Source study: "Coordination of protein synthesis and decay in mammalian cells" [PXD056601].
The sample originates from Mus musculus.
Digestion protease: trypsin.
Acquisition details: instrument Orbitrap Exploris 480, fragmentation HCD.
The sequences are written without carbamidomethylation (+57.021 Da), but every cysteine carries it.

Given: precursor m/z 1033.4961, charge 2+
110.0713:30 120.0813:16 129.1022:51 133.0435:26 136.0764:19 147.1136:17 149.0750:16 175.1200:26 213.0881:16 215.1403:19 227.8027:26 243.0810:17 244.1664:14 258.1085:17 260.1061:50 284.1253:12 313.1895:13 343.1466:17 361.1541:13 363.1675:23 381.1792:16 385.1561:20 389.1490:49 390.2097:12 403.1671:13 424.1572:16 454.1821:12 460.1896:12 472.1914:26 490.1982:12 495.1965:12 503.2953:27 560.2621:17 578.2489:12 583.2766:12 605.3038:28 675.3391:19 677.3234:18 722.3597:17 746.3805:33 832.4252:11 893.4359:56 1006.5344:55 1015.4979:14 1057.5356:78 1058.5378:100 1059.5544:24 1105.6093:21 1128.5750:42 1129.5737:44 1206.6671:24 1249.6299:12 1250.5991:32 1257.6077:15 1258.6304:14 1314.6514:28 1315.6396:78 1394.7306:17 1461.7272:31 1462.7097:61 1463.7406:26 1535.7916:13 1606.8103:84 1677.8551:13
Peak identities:
* 175.1200 = y1 +R
* 503.2953 = y4 +TNL
* 675.3391 = y6 +GD
* 746.3805 = y7 +A
* 893.4359 = y8 +F
* 1006.5344 = y9 +I
* 1105.6093 = y10 +V
* 1206.6671 = y11 +T
* 1394.7306 = y13 +ST
* 1606.8103 = y15 +PD
* 1677.8551 = y16 +A
* 260.1061 = b2 +MQ
* 389.1490 = b3 +E
* 460.1896 = b4 +A
* 243.0810 = b2-NH3
* 361.1541 = a3
* 284.1253 = internal-APD
* 120.0813 = F immonium
First choice: MQEAPDSTTVIFAGDTNLR
Match confidence: 99%
PTMs: none; Bonds covered: 12 of 18; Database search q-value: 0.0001; From protein: Tyrosyl-DNA phosphodiesterase 2 (Tdp2, Q9JJX7); Residues: 258-276; Species: Mus musculus; Precursor neutral mass: 2064.978 Da